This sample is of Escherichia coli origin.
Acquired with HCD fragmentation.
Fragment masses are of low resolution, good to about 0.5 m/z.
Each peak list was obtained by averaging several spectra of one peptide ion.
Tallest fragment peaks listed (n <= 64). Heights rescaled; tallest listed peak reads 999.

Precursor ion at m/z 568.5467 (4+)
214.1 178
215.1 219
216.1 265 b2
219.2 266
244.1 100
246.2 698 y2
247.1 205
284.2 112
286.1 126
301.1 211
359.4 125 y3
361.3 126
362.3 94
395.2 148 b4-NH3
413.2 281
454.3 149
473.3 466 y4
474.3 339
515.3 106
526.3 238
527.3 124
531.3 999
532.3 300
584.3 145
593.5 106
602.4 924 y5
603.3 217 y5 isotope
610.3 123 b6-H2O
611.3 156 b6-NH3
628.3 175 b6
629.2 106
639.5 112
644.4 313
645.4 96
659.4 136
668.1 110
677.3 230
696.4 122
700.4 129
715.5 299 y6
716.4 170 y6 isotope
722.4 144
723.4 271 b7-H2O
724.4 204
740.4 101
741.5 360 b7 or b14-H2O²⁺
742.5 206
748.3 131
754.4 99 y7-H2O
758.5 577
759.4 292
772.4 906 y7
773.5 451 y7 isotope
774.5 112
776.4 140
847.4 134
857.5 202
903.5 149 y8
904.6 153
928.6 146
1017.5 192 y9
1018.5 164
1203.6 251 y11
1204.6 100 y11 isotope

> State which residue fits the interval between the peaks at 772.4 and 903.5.
The match is methionine (M): gap 131.1, residue mass 131.0.

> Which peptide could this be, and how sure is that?
NTPVSELITLGENMGLENLAR (confidence 0.99)

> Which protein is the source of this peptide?
Transcription termination factor Rho (rho, P0AG30), residues 8 to 28.